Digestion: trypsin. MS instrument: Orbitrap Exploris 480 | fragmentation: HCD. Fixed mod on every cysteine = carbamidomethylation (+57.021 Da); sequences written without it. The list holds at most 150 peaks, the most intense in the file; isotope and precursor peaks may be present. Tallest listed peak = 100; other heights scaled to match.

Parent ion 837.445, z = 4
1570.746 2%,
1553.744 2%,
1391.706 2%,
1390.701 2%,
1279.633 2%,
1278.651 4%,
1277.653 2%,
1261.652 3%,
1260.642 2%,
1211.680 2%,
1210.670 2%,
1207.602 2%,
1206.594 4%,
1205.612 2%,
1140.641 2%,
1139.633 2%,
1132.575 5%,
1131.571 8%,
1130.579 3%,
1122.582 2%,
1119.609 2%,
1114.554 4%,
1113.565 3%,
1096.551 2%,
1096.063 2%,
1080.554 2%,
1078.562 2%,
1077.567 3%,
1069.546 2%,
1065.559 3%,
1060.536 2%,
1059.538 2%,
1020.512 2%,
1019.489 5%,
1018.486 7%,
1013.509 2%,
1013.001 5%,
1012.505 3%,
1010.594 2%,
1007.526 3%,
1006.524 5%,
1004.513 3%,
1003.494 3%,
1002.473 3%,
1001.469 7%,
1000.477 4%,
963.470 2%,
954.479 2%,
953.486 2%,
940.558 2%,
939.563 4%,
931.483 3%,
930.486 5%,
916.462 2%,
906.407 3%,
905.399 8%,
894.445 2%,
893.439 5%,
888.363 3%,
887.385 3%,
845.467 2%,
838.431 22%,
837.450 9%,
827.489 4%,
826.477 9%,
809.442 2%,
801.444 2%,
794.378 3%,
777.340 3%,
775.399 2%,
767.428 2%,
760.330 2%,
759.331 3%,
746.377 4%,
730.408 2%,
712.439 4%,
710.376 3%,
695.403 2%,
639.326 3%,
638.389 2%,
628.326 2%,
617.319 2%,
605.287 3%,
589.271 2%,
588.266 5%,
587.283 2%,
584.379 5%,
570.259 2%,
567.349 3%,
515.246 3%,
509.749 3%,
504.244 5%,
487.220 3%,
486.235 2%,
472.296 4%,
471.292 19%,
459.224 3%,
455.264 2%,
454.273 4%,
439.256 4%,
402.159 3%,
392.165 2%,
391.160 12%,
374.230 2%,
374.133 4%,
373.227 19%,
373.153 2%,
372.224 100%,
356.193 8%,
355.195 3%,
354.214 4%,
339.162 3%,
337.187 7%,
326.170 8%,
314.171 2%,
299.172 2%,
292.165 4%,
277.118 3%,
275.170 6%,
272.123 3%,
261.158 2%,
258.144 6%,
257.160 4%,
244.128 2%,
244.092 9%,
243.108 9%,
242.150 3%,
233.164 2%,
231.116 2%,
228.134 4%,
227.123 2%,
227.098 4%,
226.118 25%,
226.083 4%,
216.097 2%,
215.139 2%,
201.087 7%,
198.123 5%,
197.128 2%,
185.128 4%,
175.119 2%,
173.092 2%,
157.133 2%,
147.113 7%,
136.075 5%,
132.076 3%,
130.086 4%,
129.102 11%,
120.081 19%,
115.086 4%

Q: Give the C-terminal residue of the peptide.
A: Lysine, i.e. K.

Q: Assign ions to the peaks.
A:
- 147.113: y1+ +K
- 275.170: y2+ +Q
- 372.224: y3+ +P
- 471.292: y4+ +V
- 584.379: y5+ +L
- 712.439: y6+ +Q
- 826.477: y7+ +N
- 939.563: y8+ +L
- 1010.594: y9+ +A
- 1139.633: y10+ +E
- 1210.670: y11+ +A
- 244.092: b2+ +QD
- 391.160: b3+ +F
- 504.244: b4+ +L
- 605.287: b5+ +T
- 777.340: b7+ +GD
- 905.399: b8+ +Q
- 1018.486: b9+ +L
- 1131.571: b10+ +L
- 1278.651: b11+ +F
- 1570.746: b13+ +EY
- 1012.505: b17++
- 129.102: y1-H2O+
- 130.086: y1-NH3+
- 257.160: y2-H2O+
- 258.144: y2-NH3+
- 354.214: y3-H2O+
- 355.195: y3-NH3+
- 567.349: y5-NH3+
- 695.403: y6-NH3+
- 809.442: y7-NH3+
- 767.428: y14-H2O++
- 226.083: b2-H2O+
- 373.153: b3-H2O+
- 374.133: b3-NH3+
- 486.235: b4-H2O+
- 487.220: b4-NH3+
- 587.283: b5-H2O+
- 588.266: b5-NH3+
- 759.331: b7-H2O+
- 887.385: b8-H2O+
- 888.363: b8-NH3+
- 1000.477: b9-H2O+
- 1001.469: b9-NH3+
- 1113.565: b10-H2O+
- 1114.554: b10-NH3+
- 1003.494: b17-H2O++
- 1060.536: b18-NH3++
- 216.097: a2+
- 837.450: precursor++++
- 157.133: internal-IA-CO
- 173.092: internal-AE-CO
- 185.128: internal-IA
- 197.128: internal-VP
- 198.123: internal-PQ-CO
- 201.087: internal-AE
- 215.139: internal-LT
- 226.118: internal-PQ
- 228.134: internal-LN
- 233.164: internal-FL-CO
- 242.150: internal-QL
- 243.108: internal-NQ
- 261.158: internal-FL
- 272.123: internal-AEA
- 277.118: internal-FE
- 292.165: internal-YK
- 299.172: internal-ALN
- 314.171: internal-IAE
- 326.170: internal-PEV
- 356.193: internal-LNQ
- 402.159: internal-TGDQ
- 439.256: internal-PEVI
- 455.264: internal-NQLV
- 120.081: imm F
- 136.075: imm Y
- 227.123: internal-PQ 13C
- 373.227: y3+ 13C
- 374.230: y3+ 13C2
- 392.165: b3+ 13C
- 472.296: y4+ 13C
- 589.271: b5-NH3+ 13C
- 760.330: b7-H2O+ 13C
- 906.407: b8+ 13C
- 940.558: y8+ 13C
- 1002.473: b9-NH3+ 13C
- 1013.001: b17++ 13C
- 1013.509: b17++ 13C2
- 1019.489: b9+ 13C
- 1132.575: b10+ 13C
- 1140.641: y10+ 13C
- 1211.680: y11+ 13C

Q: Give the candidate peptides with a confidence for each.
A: QDFLTGDQLLFEYKPEVIAEALNQLVPQK (0.99)

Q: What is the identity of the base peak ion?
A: Ion y3+ is the peak at m/z 372.224: the last 3 residues (PQK), charge 1+.

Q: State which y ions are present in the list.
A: y1, y2, y3, y4, y5, y6, y7, y8, y9, y10 and y11.

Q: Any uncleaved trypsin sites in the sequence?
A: Count: 0.